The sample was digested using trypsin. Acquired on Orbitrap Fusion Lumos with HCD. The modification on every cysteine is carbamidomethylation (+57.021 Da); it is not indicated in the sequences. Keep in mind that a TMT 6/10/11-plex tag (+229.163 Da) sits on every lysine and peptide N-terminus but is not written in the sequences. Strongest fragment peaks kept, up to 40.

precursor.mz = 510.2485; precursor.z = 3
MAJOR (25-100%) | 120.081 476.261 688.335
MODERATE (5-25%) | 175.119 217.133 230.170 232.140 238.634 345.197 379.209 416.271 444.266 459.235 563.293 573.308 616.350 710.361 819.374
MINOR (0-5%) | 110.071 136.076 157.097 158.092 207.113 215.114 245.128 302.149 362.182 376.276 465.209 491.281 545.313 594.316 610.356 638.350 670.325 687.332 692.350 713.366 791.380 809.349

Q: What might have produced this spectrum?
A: DVEDMFSPFGR (very high)

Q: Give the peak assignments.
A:
* 120.08 = imm F
* 158.09 = y1-NH3
* 175.12 = y1
* 215.11 = y2-NH3
* 217.13 = int PF-CO
* 230.17 = tag ion
* 232.14 = y2
* 238.63 = y4++
* 245.13 = int PF
* 302.15 = int PFG
* 345.20 = b1
* 362.18 = y3-NH3
* 379.21 = y3
* 416.27 = a2
* 444.27 = b2
* 459.24 = y4-NH3
* 476.26 = y4
* 545.31 = a3
* 563.29 = y5
* 573.31 = b3
* 670.33 = b4-H2O
* 688.34 = b4
* 692.35 = y6-H2O
* 710.36 = y6
* 791.38 = a5
* 819.37 = b5